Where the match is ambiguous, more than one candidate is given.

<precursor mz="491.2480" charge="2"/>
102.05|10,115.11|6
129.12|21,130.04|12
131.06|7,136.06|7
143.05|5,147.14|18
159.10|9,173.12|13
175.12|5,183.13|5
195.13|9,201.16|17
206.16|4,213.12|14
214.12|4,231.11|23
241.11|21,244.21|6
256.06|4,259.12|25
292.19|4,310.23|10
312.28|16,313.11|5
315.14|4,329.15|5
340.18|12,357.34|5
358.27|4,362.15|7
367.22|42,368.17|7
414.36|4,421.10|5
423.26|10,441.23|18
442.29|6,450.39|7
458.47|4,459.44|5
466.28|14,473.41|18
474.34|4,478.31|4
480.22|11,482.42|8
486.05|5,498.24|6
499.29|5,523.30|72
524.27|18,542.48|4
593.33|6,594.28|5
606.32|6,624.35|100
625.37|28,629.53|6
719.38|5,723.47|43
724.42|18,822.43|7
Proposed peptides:
1. EEVTGVGYK [0.99]
Chemical formula: C43H68N10O16
Monoisotopic mass: 980.4815 Da
Error: -0.0 ppm
Intensity explained: 65%
Bonds covered: 7 of 8
Organism: Ruminiclostridium cellulolyticum
Measured neutral mass: 980.481 Da
Residues whose order the peaks leave open: none
Peak labels: 102.05 a1; 129.12 y1-H2O; 136.06 imm. Y; 147.14 y1; 231.11 a2; 241.11 b2-H2O; 259.12 b2; 292.19 y2-H2O; 310.23 y2; 340.18 b3-H2O; 367.22 y3; 368.17 y3 iso1; 441.23 b4-H2O; 442.29 b4-H2O iso1; 466.28 y4; 498.24 b5-H2O; 523.30 y5; 524.27 y5 iso1; 606.32 y6-H2O; 624.35 y6; 625.37 y6 iso1; 723.47 y7; 724.42 y7 iso1

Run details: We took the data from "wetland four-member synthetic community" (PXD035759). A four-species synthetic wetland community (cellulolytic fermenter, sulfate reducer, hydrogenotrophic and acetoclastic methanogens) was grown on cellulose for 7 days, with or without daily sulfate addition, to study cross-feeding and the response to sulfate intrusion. Experimental condition: organism: Ruminiclostridium cellulolyticum + Desulfovibrio vulgaris + Methanospirillum hungatei + Methanosaeta concilii; strain: H10 + Hildenborough + JF-1 + GP6; material: cells (quad-culture cell pellet); medium: modified VM medium with 10 g/L cellulose. The digesting enzyme was trypsin. MS instrument: LTQ Orbitrap Elite | fragmentation: HCD. MS2 resolution: low (0.5 m/z tolerance).